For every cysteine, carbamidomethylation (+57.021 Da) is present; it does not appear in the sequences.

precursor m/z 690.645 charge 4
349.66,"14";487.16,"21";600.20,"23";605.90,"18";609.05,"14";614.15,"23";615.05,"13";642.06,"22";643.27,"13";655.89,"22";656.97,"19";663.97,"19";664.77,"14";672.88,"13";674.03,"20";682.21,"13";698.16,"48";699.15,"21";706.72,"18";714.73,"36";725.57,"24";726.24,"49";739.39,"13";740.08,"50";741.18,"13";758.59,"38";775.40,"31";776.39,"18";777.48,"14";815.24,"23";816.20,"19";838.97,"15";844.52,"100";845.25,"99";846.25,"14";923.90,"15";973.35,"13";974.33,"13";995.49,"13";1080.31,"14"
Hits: {"DLSNLVKPDDIVASEHLVTLLAVVAK": 0.90}
Modifications: none; Molecular formula: C124H211N31O39; Cleavages seen: 10 of 25; Measured neutral mass: 2758.551 Da
Assignments:
ion	m/z
y24(3+)	844.52
y21(3+)	740.08
y14(2+)	726.24
b21(3+)	758.59
y15(2+)	775.40
a6	614.15
y6	600.20
b6	642.06
y5	487.16
y20(3+)	706.72
b11(2+)	605.90
b17(2+)	923.90
b20(2+) or b10-NH3	1080.31
b18(2+)	973.35
y19(2+)	995.49

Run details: Proteolysis: trypsin. Which fragmentation method? CID. Fragment tolerance: 0.5 m/z.